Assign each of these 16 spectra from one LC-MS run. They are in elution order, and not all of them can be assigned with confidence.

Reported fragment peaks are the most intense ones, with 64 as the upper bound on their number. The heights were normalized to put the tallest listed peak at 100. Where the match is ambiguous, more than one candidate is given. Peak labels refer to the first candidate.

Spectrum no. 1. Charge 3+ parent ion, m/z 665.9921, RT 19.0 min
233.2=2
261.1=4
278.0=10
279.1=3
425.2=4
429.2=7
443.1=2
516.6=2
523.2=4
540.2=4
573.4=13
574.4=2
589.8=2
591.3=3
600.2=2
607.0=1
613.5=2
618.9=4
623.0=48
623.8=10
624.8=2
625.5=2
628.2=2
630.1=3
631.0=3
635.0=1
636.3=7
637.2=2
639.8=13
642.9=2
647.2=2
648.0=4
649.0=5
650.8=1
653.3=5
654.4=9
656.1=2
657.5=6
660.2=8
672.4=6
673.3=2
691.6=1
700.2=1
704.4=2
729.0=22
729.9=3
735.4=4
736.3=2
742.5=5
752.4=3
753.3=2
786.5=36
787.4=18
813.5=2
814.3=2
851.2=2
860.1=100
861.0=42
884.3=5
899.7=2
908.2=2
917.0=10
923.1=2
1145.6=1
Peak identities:
mz,ion
261.1,b_2-NH3
278.0,b_2
425.2,b_3
523.2,b_4-NH3
540.2,b_4
573.4,y_10++
618.9,b_11-H2O++
623.0,y_11++
636.3,b_5-NH3
637.2,b_5-NH3 13C
653.3,b_5
660.2,precursor-H2O+++
672.4,y_12++
729.0,y_13++
735.4,b_6-NH3
736.3,b_6-NH3 13C
742.5,y_6
752.4,b_6
786.5,y_14++
860.1,y_15++
884.3,y_8
917.0,y_16++
Proposed sequence: YNFDLVVNFAAESHVDR (0.99)
Error: +2.9 ppm | Taxon: Eubacterium limosum | Observed mass: 1994.954 Da

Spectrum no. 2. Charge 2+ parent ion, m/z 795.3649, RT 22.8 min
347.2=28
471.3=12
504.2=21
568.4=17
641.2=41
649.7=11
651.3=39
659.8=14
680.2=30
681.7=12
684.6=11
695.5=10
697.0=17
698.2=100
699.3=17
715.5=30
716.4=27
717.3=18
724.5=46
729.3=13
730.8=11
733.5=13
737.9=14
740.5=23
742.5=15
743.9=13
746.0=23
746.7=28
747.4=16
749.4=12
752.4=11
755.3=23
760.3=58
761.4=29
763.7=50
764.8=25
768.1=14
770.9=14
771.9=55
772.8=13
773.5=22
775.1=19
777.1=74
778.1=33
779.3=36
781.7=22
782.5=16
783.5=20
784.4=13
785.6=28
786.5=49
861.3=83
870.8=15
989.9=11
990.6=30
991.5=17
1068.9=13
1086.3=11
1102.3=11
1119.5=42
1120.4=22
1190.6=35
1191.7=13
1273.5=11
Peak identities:
mz,ion
471.3,b_5
504.2,y_4
641.2,y_5
659.8,y_11++
680.2,y_6-H2O
698.2,y_6
699.3,y_6 13C
724.5,y_12++
729.3,b_7
760.3,y_13++
786.5,precursor-H2O++
861.3,y_7
990.6,y_8
991.5,y_8 13C
1086.3,b_10
1119.5,y_9
1120.4,y_9 13C
1190.6,y_10
1191.7,y_10 13C
Proposed sequence: AAEQAEEYGHSLER (0.99)
Error: +2.2 ppm | Taxon: Eubacterium limosum | Observed mass: 1588.715 Da

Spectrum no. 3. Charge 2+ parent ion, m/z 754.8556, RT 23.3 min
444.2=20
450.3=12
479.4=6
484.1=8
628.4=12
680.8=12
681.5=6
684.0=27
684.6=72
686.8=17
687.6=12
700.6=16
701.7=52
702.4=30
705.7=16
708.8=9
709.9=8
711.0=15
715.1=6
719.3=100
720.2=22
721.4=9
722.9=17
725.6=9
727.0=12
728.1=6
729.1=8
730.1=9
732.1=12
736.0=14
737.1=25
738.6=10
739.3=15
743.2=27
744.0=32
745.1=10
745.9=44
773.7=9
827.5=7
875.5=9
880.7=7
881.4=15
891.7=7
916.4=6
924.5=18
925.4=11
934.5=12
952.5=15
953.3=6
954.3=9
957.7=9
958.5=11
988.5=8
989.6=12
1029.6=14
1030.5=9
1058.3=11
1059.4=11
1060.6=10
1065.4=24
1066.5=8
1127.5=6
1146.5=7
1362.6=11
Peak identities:
mz,ion
444.2,b_4
450.3,y_4
628.4,b_6
745.9,precursor-H2O++
875.5,b_8
881.4,y_8
934.5,y_9-H2O
952.5,y_9
953.3,y_9 13C
988.5,b_9
1059.4,b_10
1065.4,y_10
1066.5,y_10 13C
1146.5,b_11
1362.6,b_13
Proposed sequence: RDGDIAC(cam)SIASSEK (0.99)
Error: +2.0 ppm | Taxon: Eubacterium limosum | Observed mass: 1507.697 Da

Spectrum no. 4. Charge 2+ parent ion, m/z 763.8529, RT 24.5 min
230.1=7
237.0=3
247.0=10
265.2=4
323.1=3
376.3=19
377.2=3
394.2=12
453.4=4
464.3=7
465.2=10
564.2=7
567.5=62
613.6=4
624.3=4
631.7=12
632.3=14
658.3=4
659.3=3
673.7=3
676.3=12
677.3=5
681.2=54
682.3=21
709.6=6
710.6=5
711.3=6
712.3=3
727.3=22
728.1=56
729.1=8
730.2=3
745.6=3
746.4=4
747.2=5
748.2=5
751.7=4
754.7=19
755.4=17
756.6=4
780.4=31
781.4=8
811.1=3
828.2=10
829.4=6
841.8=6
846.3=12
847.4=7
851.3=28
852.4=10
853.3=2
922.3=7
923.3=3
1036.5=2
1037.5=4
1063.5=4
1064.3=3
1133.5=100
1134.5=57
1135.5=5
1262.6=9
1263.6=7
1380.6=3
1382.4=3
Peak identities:
mz,ion
237.0,a_2
247.0,b_2-H2O
265.2,b_2
376.3,b_3-H2O
394.2,b_3
464.3,y_4
567.5,y_11++
624.3,y_5
631.7,y_12++
658.3,b_6-H2O
676.3,b_6
677.3,b_6 13C
681.2,y_6
747.2,b_7
754.7,precursor-H2O++
780.4,y_7
781.4,y_7 13C
828.2,b_8-H2O
846.3,b_8
847.4,b_8 13C
851.3,y_8
852.4,y_8 13C
1036.5,y_10
1063.5,b_10
1064.3,b_10 13C
1133.5,y_11
1134.5,y_11 13C
1262.6,y_12
1263.6,y_12 13C
1380.6,b_13
Proposed sequence: YTEPNAAVGC(cam)GPYK (0.99)
Error: +2.7 ppm | Observed mass: 1525.691 Da

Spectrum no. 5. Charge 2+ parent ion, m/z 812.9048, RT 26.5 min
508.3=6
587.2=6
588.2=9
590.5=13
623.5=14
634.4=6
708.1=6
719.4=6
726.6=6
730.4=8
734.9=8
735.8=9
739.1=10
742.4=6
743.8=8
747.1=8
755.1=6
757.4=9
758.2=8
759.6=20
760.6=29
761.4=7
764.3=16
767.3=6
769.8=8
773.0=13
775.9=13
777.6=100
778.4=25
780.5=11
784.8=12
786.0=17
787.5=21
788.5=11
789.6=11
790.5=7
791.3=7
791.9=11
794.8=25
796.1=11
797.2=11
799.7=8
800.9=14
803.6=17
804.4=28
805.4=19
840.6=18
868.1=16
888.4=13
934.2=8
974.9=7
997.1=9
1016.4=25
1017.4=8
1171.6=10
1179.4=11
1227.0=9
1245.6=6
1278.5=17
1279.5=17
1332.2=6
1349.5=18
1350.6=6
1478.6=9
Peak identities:
mz,ion
719.4,y_6-H2O
734.9,y_13++
739.1,b_7-H2O
757.4,b_7
868.1,y_7
888.4,b_8
997.1,y_8
1016.4,b_9
1017.4,b_9 13C
1179.4,b_10
1278.5,b_11
1279.5,b_11 13C
1349.5,b_12
1350.6,b_12 13C
1478.6,b_13
Proposed sequence: RGEITAEMQYVAEK (0.99)
Error: +1.5 ppm | Observed mass: 1623.795 Da

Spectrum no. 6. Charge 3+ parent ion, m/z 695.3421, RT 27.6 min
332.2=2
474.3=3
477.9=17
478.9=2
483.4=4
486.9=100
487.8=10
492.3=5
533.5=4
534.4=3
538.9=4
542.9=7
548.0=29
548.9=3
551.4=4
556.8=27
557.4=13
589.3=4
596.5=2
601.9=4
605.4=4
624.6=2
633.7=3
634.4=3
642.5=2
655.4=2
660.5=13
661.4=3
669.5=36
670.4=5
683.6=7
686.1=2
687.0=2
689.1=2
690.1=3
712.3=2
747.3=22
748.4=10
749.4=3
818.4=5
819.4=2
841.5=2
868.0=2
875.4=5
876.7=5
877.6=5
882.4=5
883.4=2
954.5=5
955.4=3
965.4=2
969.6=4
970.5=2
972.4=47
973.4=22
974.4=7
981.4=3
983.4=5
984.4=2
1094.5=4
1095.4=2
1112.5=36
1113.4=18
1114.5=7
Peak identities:
mz,ion
332.2,y_3
474.3,y_5
477.9,y_11-H2O++
486.9,y_11++
492.3,b_10++
548.0,b_11-H2O++
551.4,y_12++
556.8,b_11++
589.3,y_6
601.9,y_13++
605.4,b_12++
660.5,b_14-H2O++
669.5,b_14++
687.0,y_15++
712.3,b_7
747.3,y_8
818.4,y_9
819.4,y_9 13C
841.5,b_18++
875.4,y_10
882.4,b_9
883.4,b_9 13C
954.5,y_11-H2O
965.4,b_10-H2O
969.6,b_21++
972.4,y_11
973.4,y_11 13C
983.4,b_10
984.4,b_10 13C
1094.5,b_11-H2O
1095.4,b_11-H2O 13C
1112.5,b_11
1113.4,b_11 13C
Proposed sequence: GEHLGAFGLTEPGAGTDAAGQK (0.99)
Error: +3.6 ppm | Observed mass: 2083.004 Da

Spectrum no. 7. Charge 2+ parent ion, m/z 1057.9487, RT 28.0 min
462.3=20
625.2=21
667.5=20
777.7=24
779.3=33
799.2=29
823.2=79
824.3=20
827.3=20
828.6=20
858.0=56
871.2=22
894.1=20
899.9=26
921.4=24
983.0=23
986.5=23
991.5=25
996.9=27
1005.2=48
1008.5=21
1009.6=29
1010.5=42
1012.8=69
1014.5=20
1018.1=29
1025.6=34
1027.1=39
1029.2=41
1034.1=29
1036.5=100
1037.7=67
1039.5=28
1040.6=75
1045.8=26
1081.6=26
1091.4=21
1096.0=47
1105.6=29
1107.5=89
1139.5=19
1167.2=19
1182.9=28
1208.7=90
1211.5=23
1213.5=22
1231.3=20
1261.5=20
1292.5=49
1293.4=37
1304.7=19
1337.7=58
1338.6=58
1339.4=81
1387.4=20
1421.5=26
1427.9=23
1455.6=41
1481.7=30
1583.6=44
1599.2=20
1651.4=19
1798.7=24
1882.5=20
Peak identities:
mz,ion
462.3,y_4
823.2,y_7
824.3,y_7 13C
899.9,y_16++
1008.5,b_10
1029.2,y_19++
1036.5,y_9
1107.5,y_10
1208.7,y_11
1292.5,b_13
1293.4,b_13 13C
1339.4,y_12
1583.6,y_14
1798.7,y_16
Proposed sequence: GSTASQEDMTANVDDMDLSK (0.90)
Error: +2.3 ppm | Taxon: Eubacterium limosum | Observed mass: 2113.883 Da

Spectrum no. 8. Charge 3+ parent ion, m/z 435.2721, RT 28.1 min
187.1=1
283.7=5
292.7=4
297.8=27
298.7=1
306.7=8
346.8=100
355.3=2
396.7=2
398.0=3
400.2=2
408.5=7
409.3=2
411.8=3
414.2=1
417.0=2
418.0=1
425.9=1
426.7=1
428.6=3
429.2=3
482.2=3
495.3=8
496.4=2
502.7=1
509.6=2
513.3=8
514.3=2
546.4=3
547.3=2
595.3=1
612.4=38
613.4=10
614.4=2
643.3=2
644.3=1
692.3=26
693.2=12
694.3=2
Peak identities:
mz,ion
297.8,b_6-H2O++
306.7,b_6++
346.8,y_6++
411.8,b_8++
482.2,y_4
495.3,b_5-H2O
496.4,b_5-H2O 13C
513.3,b_5
514.3,b_5 13C
612.4,b_6
613.4,b_6 13C
692.3,y_6
693.2,y_6 13C
Proposed sequence: KLGITVPIYATK (0.90)
Error: +2.6 ppm | Observed mass: 1302.794 Da

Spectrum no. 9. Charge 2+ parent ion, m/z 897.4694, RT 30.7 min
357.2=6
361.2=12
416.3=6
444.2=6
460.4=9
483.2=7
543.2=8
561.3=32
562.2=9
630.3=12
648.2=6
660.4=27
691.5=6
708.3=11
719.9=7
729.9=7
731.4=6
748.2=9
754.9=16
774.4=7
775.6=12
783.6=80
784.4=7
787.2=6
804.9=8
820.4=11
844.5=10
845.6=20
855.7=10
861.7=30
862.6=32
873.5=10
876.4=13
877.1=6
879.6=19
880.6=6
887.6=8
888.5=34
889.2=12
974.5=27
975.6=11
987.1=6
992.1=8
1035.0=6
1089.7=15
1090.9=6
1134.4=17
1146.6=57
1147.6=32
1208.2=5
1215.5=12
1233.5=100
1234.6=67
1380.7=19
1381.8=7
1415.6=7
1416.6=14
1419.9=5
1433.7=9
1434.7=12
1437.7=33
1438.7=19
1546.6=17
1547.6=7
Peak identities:
mz,ion
357.2,b_4
361.2,y_3
460.4,y_4
543.2,b_6-H2O
561.3,y_5
562.2,y_5 13C
630.3,b_7-H2O
648.2,b_7
660.4,y_6
754.9,y_15++
774.4,y_16-H2O++
783.6,y_16++
873.5,y_8
888.5,precursor-H2O++
974.5,y_9
975.6,y_9 13C
1089.7,y_10
1090.9,y_10 13C
1134.4,b_12
1146.6,y_11
1147.6,y_11 13C
1215.5,b_13-H2O or y_12-H2O
1233.5,y_12 or b_13
1380.7,y_13
1381.8,y_13 13C
1415.6,b_15-H2O
1416.6,b_15-NH3
1433.7,b_15
1437.7,y_14
1438.7,y_14 13C
1546.6,b_16
1547.6,b_16 13C
Proposed sequence: VEGAGFSGDTNVVTVITK (0.99)
Error: +2.0 ppm | Observed mass: 1792.924 Da

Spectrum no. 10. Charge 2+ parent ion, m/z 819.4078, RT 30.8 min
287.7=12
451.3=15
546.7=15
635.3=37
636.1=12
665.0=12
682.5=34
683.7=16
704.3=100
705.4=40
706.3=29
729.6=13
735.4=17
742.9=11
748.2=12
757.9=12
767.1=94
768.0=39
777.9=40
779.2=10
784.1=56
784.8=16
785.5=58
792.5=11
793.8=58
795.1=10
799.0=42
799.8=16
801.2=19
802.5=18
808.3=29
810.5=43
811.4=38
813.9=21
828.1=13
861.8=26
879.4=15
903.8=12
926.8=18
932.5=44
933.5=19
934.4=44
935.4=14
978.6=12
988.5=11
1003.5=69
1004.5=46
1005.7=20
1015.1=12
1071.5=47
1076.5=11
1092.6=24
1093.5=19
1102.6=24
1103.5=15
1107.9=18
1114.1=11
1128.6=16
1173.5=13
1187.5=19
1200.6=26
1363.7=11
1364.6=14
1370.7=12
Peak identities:
mz,ion
451.3,y_3
635.3,b_6
636.1,b_6 13C
704.3,y_6
705.4,y_6 13C
801.2,b_8-H2O
810.5,precursor-H2O++
932.5,y_8
933.5,y_8 13C
934.4,b_9
935.4,b_9 13C
1003.5,y_9
1004.5,y_9 13C
1102.6,y_10
1103.5,y_10 13C
1173.5,y_11
1187.5,b_12
Proposed sequence: M(ox)MDAAVAIDGPVYIR (0.55); MM(ox)DAAVAIDGPVYIR (0.30)
Same sequence; the site is what is uncertain.
Observed mass: 1636.801 Da

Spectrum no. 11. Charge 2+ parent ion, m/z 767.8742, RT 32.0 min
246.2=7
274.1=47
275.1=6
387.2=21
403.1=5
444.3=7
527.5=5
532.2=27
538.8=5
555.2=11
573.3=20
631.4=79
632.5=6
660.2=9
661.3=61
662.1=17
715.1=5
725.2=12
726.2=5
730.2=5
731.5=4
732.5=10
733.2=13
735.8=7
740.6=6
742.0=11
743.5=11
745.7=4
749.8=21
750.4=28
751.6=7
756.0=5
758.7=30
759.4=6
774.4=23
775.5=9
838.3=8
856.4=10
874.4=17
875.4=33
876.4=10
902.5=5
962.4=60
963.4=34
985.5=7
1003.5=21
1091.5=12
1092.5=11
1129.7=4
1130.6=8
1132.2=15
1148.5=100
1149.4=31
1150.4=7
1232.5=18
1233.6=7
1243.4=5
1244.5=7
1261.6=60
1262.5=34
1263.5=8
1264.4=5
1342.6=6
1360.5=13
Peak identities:
mz,ion
246.2,a_2
274.1,y_2 or b_2
387.2,b_3
403.1,y_3
444.3,b_4
532.2,y_4
555.2,b_5-H2O
573.3,b_5
631.4,y_11++
660.2,b_6
661.3,y_5
662.1,y_5 13C
758.7,precursor-H2O++
774.4,y_6
775.5,y_6 13C
856.4,b_8-H2O
874.4,b_8
875.4,y_7
876.4,y_7 13C
962.4,y_8
963.4,y_8 13C
985.5,b_9-H2O
1003.5,b_9
1091.5,y_9
1130.6,y_10-H2O
1148.5,y_10
1149.4,y_10 13C
1261.6,y_11
1262.5,y_11 13C
1342.6,b_12-H2O
1360.5,b_12
Proposed sequence: SWLGESTLEEEVR (0.99)
Error: +1.8 ppm | Taxon: Eubacterium limosum | Observed mass: 1533.734 Da

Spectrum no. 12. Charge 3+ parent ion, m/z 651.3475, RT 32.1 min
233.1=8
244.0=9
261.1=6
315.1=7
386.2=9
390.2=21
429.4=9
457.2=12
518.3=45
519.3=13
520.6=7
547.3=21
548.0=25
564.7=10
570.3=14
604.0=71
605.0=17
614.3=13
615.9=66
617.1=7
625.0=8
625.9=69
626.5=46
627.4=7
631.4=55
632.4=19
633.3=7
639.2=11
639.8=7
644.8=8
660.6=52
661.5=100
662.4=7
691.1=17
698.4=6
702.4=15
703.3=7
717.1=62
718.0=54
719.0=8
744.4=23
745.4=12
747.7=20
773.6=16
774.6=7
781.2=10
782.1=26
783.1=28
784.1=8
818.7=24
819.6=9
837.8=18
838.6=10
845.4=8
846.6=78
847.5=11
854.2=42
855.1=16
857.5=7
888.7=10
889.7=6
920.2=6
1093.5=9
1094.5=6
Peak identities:
mz,ion
233.1,a_2
261.1,b_2
390.2,b_3
518.3,b_4
519.3,b_4 13C
625.9,y_11++
631.4,b_5
632.4,b_5 13C
661.5,y_12++
702.4,b_6
703.3,b_6 13C
782.1,y_14++
846.6,y_15++
920.2,y_16++
Proposed sequence: LFEQLAPLHGIQEDVSR (0.98)
Error: +2.2 ppm | Observed mass: 1951.021 Da

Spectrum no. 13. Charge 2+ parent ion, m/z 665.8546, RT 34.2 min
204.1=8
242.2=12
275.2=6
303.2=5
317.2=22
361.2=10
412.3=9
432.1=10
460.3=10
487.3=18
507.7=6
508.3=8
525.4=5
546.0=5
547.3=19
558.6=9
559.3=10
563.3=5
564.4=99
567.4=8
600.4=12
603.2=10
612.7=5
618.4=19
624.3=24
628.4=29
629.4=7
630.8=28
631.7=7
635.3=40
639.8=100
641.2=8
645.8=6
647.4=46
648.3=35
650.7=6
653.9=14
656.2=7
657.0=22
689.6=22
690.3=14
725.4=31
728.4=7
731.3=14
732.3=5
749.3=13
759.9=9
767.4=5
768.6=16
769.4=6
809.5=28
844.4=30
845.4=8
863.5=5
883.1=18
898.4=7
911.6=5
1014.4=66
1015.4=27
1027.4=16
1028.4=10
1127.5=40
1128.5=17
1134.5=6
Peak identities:
mz,ion
204.1,y_2
317.2,y_3
412.3,y_4-H2O
487.3,y_5
600.4,y_6
603.2,b_5
657.0,precursor-H2O++
728.4,y_7
731.3,b_6
732.3,b_6 13C
844.4,b_7
845.4,b_7 13C
1014.4,b_9
1015.4,b_9 13C
1127.5,b_10
1128.5,b_10 13C
1134.5,y_10
Proposed sequence: VPNYEQIGLLQG (0.99)
Error: +1.3 ppm | Taxon: Eubacterium limosum | Observed mass: 1329.695 Da

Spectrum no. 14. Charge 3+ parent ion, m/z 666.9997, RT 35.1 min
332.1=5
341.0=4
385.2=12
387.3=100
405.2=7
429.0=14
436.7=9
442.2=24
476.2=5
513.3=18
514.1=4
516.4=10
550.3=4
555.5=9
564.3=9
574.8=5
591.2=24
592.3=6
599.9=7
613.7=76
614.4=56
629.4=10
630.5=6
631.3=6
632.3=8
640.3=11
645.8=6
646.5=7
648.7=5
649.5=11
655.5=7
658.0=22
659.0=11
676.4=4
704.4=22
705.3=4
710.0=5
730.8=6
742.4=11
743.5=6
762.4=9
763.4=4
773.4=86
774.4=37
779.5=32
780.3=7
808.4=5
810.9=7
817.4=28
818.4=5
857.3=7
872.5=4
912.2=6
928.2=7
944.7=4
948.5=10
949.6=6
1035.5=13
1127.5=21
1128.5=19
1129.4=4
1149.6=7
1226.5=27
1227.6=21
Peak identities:
mz,ion
385.2,y_3
387.3,y_7++
436.7,y_8++
442.2,y_4
513.3,y_5
555.5,b_10-H2O++
564.3,b_10++
613.7,b_11++
676.4,y_6
773.4,y_7
774.4,y_7 13C
779.5,b_14++
817.4,y_15-H2O++
872.5,y_8
1035.5,y_9
1127.5,b_10
1226.5,b_11
1227.6,b_11 13C
Proposed sequence: LSFEEGVDSYVPYAGPLR (0.90)
Error: +1.9 ppm | Observed mass: 1997.977 Da

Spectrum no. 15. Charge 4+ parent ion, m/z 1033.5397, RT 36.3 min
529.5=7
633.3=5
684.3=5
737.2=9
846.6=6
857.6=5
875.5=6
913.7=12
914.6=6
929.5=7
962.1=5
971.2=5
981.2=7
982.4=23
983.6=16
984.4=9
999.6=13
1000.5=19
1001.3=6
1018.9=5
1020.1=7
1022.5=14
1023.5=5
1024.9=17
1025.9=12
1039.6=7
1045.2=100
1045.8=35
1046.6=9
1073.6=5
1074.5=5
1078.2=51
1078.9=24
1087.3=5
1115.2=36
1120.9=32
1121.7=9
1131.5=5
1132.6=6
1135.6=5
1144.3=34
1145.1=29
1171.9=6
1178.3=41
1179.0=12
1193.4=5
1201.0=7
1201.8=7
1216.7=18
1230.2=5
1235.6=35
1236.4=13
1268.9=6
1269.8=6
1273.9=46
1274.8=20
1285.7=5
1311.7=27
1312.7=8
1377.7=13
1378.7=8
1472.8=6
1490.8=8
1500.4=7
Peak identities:
mz,ion
929.5,y_9
982.4,b_10-NH3 or y_18++
999.6,b_10
1045.2,y_29+++
1078.2,y_30+++ or y_20-H2O++
1087.3,y_20++
1120.9,y_31+++
1178.3,y_33+++
1216.7,y_34+++
1235.6,y_35+++
1273.9,y_36+++
1285.7,y_12
1311.7,y_37+++
1377.7,b_14-NH3
1378.7,b_14-NH3 13C
Proposed sequence: QAIDGDTAQVGPQIAEHLNIPNISYAEDIKVEGDAVIVK (0.90)
Error: +3.0 ppm | Taxon: Eubacterium limosum | Observed mass: 4130.130 Da

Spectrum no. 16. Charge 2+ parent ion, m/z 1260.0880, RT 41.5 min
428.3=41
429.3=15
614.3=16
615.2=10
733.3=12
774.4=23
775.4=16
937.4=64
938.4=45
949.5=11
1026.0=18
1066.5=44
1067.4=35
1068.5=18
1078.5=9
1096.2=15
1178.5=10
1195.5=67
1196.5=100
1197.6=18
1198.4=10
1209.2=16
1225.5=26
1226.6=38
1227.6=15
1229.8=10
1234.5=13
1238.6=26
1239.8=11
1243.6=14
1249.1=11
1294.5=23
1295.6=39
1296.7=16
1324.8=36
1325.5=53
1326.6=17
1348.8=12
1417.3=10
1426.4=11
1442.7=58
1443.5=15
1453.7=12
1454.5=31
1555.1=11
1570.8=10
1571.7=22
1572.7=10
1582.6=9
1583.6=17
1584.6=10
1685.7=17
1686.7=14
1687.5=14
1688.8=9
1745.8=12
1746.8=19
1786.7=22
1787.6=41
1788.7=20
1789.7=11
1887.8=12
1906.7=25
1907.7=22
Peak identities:
mz,ion
428.3,y_4
429.3,y_4 13C
614.3,y_5
733.3,b_6
774.4,y_6
937.4,y_7
938.4,y_7 13C
949.5,b_8
1066.5,y_8
1067.4,y_8 13C
1078.5,b_9
1178.5,y_9-NH3
1195.5,y_9
1225.5,b_10
1294.5,y_10
1324.8,b_11
1453.7,b_12
1570.8,y_12
1582.6,b_13
1685.7,y_13
1686.7,y_13 13C
1745.8,b_14
1786.7,y_14
1887.8,b_15-H2O
Proposed sequence: LYIEDVTDEFVEEYC(cam)WPALK (0.99)
Error: +0.0 ppm | Taxon: Eubacterium limosum | Observed mass: 2518.161 Da

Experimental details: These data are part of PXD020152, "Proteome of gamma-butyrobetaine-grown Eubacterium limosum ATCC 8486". Sample origin: Eubacterium limosum. Conditions of this sample: strain: ATCC 8486; genome: CP019962.1; material: cells; treatment: gamma-butyrobetaine as growth substrate; dose: 50 mM; medium: defined anaerobic low salt medium. Enzymatic digestion was performed using trypsin. What were the spectra measured on? Orbitrap Fusion. Fragment masses are of low resolution, good to about 0.5 m/z.